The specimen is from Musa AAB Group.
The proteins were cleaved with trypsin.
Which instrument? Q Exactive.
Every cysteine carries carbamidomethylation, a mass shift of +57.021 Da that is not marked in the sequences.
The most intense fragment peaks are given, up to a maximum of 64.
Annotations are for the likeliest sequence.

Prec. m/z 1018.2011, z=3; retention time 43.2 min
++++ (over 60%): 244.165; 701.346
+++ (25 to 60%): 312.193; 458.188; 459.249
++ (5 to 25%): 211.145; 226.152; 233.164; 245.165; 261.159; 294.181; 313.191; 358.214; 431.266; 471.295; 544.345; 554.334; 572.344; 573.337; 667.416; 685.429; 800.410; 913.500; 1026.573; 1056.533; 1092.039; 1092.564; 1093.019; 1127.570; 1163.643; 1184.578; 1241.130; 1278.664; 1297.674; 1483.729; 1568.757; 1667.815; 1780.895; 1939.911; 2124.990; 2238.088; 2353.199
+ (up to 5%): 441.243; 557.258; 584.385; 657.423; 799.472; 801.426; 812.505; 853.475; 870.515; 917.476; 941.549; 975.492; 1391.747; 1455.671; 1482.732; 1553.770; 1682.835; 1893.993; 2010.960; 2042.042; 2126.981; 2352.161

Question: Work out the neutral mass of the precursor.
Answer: 3051.581 Da; that is (m/z − 1.00728) times 3.

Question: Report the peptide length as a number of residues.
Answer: It has 27 residues.

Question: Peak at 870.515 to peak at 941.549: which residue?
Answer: gap=71.034; residue=alanine (A); residue mass=71.037

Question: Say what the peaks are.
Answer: {"211.145": "internal PL", "233.164": "internal LF-28", "244.165": "y2", "261.159": "internal LF", "294.181": "b3-18", "312.193": "b3", "358.214": "internal PLF", "441.243": "b4-18", "458.188": "internal PSSAD", "471.295": "internal PLFI", "554.334": "b5-18", "572.344": "b5", "584.385": "internal PLFIL", "667.416": "b6-18", "685.429": "b6", "701.346": "y7", "799.472": "b7", "800.410": "y8", "853.475": "b8-17", "870.515": "b8", "913.500": "y9", "917.476": "y16^2+", "941.549": "b9", "1026.573": "y10", "1056.533": "y18^2+", "1092.039": "y19^2+", "1127.570": "y20^2+", "1163.643": "y11", "1184.578": "y21^2+", "1241.130": "y22^2+", "1278.664": "y12", "1297.674": "y23^2+", "1391.747": "y13"}

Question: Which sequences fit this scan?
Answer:
1. TPLFILNAAYDQWQIDHILVPSSADPK - 0.99

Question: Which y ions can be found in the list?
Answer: y2, y7, y8, y9, y10, y11, y12, y13, y16, y18, y19, y20, y21, y22 and y23.

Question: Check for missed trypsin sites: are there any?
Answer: None.

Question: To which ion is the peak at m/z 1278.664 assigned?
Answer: Identity of m/z 1278.664: y12 - the last 12 residues (DHILVPSSADPK), charge 1+.